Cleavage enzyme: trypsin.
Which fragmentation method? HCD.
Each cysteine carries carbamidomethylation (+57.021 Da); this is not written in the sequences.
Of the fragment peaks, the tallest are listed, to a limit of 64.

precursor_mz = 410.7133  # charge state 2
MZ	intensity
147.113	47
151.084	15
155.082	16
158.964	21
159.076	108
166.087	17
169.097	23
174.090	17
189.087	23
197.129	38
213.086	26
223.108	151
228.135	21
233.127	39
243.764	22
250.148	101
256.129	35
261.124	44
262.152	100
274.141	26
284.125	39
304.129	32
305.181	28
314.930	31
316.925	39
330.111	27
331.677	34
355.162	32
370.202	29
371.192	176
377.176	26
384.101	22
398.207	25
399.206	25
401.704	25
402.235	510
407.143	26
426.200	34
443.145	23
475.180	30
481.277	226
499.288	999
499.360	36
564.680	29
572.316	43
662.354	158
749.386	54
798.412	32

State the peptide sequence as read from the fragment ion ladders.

A precursor at m/z 410.7133 with charge 2+ means a neutral mass of 819.412 Da.

In the y series, reading runs from the C-terminus and begins at water plus a proton (19.018):
y1 147.113: +128.095 = K
y3 305.181: +158.068 = possibly A + S, or G + T (order not shown)
y4 402.235: +97.054 = P
y5 499.288: +97.053 = P
y6 662.354: +163.066 = Y
y7 749.386: +87.032 = S
Subtracting the last y ion from MH+: 71.03 = A

So far the sequence reads ASYPP(158.068 Da)K, with masses in place of the unread parts.

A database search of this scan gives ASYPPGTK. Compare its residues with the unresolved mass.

158.068 = GT (calculated 158.069)
The peptide's calculated mass is 819.413 Da.

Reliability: 99%
Fragment annotation: y1 at 147.113 | internal-PG at 155.082 | b2 at 159.076 | internal-YP-28 at 233.127 | y5(2+) at 250.148 | internal-PGT at 256.129 | internal-YP at 261.124 | b3-18 at 304.129 | y3 at 305.181 | y6(2+) at 331.677 | prec-18(2+) at 401.704 | y4 at 402.235 | y5-18 at 481.277 | y5 at 499.288 | y6 at 662.354 | y7 at 749.386